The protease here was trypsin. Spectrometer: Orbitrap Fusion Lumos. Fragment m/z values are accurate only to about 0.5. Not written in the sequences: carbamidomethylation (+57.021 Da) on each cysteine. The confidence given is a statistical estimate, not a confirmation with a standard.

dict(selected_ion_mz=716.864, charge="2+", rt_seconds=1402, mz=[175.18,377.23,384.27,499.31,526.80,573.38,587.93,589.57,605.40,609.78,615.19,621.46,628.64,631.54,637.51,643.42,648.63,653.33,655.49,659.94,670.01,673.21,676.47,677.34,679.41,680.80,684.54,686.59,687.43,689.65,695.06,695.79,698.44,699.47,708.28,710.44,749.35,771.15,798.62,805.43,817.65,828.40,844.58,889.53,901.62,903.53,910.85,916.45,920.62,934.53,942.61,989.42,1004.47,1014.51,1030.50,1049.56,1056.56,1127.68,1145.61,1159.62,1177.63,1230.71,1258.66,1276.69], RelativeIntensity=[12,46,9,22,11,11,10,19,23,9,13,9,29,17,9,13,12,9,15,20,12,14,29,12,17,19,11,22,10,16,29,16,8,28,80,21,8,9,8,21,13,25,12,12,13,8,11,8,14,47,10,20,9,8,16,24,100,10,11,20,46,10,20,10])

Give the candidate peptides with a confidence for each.
VRKDEAELDAMR
ID confidence: very high, 99%

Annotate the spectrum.
175.18: y1; 377.23: y3; 384.27: b3; 499.31: b4; 589.57: y10^2; 605.40: y5; 699.47: b6; 708.28: p-18^2; 805.43: y7; 828.40: b7; 916.45: y8-18; 934.53: y8; 1049.56: y9; 1056.56: b9; 1127.68: b10; 1159.62: y10-18; 1177.63: y10; 1230.71: a11; 1258.66: b11

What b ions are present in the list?
b3, b4, b6, b7, b9, b10 and b11.